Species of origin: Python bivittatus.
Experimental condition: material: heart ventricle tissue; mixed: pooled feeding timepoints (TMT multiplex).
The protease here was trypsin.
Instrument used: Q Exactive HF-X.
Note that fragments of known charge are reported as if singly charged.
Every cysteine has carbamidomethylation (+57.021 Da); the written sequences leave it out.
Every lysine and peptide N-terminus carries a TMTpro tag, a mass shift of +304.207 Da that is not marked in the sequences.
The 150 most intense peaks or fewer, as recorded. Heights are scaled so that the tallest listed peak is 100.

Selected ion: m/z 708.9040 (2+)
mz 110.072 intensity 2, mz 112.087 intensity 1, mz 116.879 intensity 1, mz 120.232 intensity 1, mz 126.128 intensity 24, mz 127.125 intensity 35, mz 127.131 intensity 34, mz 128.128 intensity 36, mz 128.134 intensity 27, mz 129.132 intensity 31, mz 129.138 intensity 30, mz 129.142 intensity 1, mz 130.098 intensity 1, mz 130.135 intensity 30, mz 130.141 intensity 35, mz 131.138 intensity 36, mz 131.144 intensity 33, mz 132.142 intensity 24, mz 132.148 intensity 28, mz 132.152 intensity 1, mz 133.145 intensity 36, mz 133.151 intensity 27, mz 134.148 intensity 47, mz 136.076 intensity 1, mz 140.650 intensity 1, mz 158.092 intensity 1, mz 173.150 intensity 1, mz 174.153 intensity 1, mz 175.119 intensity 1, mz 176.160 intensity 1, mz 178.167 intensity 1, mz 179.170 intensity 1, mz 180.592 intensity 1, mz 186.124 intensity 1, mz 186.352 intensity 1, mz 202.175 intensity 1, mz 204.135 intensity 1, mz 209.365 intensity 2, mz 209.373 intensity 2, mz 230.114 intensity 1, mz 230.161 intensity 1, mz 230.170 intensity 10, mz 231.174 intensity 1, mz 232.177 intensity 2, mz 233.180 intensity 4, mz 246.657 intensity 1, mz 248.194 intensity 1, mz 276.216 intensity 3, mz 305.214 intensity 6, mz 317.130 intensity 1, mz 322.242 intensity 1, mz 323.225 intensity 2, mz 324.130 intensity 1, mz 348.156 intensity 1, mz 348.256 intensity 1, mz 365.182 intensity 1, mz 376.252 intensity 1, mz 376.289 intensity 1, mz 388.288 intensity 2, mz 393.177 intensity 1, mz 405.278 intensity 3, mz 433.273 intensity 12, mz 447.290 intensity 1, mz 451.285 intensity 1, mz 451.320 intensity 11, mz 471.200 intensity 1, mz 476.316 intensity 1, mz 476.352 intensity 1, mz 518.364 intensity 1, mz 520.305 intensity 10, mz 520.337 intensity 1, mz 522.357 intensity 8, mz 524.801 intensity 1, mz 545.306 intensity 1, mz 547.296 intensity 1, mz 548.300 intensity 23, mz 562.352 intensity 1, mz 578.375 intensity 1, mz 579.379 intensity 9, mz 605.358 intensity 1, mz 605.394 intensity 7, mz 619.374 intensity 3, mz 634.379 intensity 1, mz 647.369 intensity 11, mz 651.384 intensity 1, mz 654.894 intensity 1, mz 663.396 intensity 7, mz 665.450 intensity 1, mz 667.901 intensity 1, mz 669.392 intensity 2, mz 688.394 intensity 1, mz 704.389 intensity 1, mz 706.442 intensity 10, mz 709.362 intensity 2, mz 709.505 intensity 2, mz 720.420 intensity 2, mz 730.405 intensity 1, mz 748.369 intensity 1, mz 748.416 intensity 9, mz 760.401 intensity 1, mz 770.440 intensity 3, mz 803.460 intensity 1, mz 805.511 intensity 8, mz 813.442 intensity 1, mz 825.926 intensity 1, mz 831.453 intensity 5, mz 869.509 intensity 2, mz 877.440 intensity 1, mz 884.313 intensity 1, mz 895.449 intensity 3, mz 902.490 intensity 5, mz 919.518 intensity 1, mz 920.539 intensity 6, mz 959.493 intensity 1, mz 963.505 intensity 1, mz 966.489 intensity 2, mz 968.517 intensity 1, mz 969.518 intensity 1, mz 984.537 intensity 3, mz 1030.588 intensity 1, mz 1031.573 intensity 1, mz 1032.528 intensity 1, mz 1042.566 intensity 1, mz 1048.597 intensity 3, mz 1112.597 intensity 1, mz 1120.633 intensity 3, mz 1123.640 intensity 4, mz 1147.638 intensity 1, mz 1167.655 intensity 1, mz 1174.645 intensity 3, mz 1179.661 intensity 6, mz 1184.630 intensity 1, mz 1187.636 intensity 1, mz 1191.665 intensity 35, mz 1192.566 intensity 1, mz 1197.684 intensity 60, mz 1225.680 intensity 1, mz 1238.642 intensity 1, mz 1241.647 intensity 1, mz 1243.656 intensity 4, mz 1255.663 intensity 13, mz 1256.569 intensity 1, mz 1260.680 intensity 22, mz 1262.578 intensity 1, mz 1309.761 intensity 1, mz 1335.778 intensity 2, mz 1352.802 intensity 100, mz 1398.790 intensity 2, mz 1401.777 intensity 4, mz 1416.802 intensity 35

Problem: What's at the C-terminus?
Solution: That is lysine (K).

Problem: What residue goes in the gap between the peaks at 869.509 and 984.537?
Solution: Gap: 115.028 | Match: aspartate (D) | Residue mass: 115.027

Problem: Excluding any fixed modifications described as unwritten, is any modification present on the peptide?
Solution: Yes, the peptide carries oxidation on M5.

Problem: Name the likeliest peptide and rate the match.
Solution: QDVTM(+15.99)AK [confident, 99%]

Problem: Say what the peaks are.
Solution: tag reporter (126.128), tag reporter (127.125), tag reporter (127.131), tag reporter (128.128), tag reporter (128.134), tag reporter (129.132), tag reporter (129.138), tag reporter (129.142), tag reporter (130.135), tag reporter (130.141), tag reporter (131.138), tag reporter (131.144), tag reporter (132.142), tag reporter (132.148), tag reporter (132.152), tag reporter (133.145), tag reporter (133.151), tag reporter (134.148), intact tag (305.214), int VTM(+15.99) (348.156), a1 (405.278), b1 (433.273), y1 (451.320), a2 (520.305), y2 (522.357), b2 (548.300), y3-CH4SO (605.394), a3 (619.374), b3 (647.369), y3-H2O (651.384), y3 (669.392), y4-CH4SO (706.442), a4 (720.420), b4-H2O (730.405), b4 (748.416), y4 (770.440), y5-CH4SO (805.511), b5-CH4SO (831.453), y5 (869.509), b5-H2O (877.440), b5 (895.449), b6-CH4SO (902.490), y6-CH4SO (920.539), b6 (966.489), y6 (984.537), p (1416.802)